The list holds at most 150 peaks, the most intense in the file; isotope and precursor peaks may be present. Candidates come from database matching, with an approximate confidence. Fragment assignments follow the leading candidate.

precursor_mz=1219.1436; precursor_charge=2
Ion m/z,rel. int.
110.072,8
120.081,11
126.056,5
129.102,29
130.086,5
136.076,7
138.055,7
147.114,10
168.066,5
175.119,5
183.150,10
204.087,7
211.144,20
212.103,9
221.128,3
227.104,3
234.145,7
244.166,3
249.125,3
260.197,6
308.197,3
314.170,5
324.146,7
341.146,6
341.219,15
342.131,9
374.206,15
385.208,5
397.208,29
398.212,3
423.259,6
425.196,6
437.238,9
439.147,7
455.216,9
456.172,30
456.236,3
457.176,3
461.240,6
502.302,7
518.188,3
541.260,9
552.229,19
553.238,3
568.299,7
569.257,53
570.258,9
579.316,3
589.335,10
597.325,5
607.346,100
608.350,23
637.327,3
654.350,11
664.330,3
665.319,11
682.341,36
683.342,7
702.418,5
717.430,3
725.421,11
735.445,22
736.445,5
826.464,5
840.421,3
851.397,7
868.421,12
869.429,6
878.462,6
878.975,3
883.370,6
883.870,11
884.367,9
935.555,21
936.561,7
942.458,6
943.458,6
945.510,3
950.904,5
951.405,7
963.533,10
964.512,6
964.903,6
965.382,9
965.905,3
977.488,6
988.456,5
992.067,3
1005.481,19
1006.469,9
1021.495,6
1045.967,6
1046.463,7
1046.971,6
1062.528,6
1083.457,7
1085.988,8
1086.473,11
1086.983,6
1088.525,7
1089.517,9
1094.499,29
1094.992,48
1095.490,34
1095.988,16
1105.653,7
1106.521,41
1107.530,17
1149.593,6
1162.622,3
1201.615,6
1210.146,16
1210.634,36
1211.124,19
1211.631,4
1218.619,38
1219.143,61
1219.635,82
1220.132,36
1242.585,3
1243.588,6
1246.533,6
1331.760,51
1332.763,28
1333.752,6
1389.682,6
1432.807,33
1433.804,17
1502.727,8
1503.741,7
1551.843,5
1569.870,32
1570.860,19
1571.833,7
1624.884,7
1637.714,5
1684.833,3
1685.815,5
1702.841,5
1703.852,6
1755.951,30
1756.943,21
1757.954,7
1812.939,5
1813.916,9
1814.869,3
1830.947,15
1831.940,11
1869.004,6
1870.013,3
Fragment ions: 147.114: y1+ | 234.145: y2+ | 397.208: y3+ | 607.346: y5+ | 735.445: y6+ | 935.555: y8+ | 1105.653: y10+ | 1331.760: y12+ | 1432.807: y13+ | 1569.870: y14+ | 1755.951: y15+ | 212.103: b2+ | 341.146: b3+ | 456.172: b4+ | 569.257: b5+ | 682.341: b6+ | 868.421: b7+ | 1005.481: b8+ | 1106.521: b9+ | 1502.727: b13+ | 1702.841: b15+ | 1830.947: b16+ | 964.512: b17++ | 129.102: y1-H2O+ | 130.086: y1-NH3+ | 589.335: y5-H2O+ | 717.430: y6-H2O+ | 1551.843: y14-H2O+ | 439.147: b4-NH3+ | 552.229: b5-NH3+ | 664.330: b6-H2O+ | 665.319: b6-NH3+ | 851.397: b7-NH3+ | 988.456: b8-NH3+ | 1088.525: b9-H2O+ | 1684.833: b15-H2O+ | 1685.815: b15-NH3+ | 1812.939: b16-H2O+ | 1813.916: b16-NH3+ | 541.260: a5+ | 654.350: a6+ | 840.421: a7+ | 977.488: a8+ | 1210.146: parent-H2O++ | 1210.634: parent-NH3++ | 1219.143: parent++ | 183.150: internal PL-CO | 211.144: internal PL | 227.104: internal PE | 324.146: internal WH | 342.131: internal PED | 374.206: internal PLY | 425.196: internal WHT | 455.216: internal PEDL | 461.240: internal PLYS | 502.302: internal KPLY | 568.299: internal PEDLI | 597.325: internal PEGISI | 110.072: immonium H | 136.076: immonium Y | 398.212: y3+ M+1 | 457.176: b4+ M+1 | 570.258: b5+ M+1 | 608.350: y5+ M+1 | 683.342: b6+ M+1 | 736.445: y6+ M+1 | 869.429: b7+ M+1 | 936.561: y8+ M+1 | 1107.530: b9+ M+1 | 1219.635: parent++ M+1 | 1220.132: parent++ M+2 | 1332.763: y12+ M+1 | 1433.804: y13+ M+1 | 1503.741: b13+ M+1 | 1570.860: y14+ M+1 | 1703.852: b15+ M+1 | 1756.943: y15+ M+1 | 1757.954: y15+ M+2 | 1831.940: b16+ M+1
Interpretation: NPEDLIWHTPEGISIKPLYSK
Probability correct: 99%
Competing matches: none
Modified residues: none | Theoretical neutral mass: 2436.2689 Da | Bond coverage: 16 of 20 | From protein: Methylmalonyl-CoA mutase, mitochondrial (MMUT, P22033) | Protein's organism: Homo sapiens | Order not shown by the fragments: N1-P2, P10-E11, G12-I13, S14-I15

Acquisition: The analysed material came from Homo sapiens. Recorded for this sample: material: liver tissue; method: LC-MS/MS, Q Exactive HF. enzyme=trypsin. Tandem mass spectra were obtained by HCD.